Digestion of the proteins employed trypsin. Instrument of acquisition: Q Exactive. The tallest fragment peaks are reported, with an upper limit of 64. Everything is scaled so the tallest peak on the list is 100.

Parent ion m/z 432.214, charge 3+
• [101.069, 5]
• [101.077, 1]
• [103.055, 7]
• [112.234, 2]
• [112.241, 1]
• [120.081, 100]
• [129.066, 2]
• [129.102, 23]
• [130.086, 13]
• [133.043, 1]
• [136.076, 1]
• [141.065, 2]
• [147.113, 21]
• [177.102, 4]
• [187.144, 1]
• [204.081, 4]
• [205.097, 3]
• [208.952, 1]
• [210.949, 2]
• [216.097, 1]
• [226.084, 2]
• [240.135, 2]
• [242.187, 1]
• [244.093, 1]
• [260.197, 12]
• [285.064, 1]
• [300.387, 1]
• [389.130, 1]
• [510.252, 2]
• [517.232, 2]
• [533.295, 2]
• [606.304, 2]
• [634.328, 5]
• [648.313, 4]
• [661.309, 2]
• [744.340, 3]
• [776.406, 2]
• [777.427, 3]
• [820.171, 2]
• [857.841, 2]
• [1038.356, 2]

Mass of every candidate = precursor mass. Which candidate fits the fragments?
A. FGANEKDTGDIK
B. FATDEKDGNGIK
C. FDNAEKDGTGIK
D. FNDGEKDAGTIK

Option A.

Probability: 0.99
Peaks accounted for: 147.113: y1 | 260.197: y2 | 533.295: y5 | 648.313: y6 | 776.406: y7 | 510.252: y9(2+) | 205.097: b2 | 129.102: y1-H2O | 130.086: y1-NH3 | 242.187: y2-H2O | 744.340: b7-H2O | 177.102: a2 | 129.066: internal-GA | 216.097: internal-NE-CO | 226.084: internal-NE-H2O | 244.093: internal-NE | 389.130: internal-DTGD | 120.081: imm F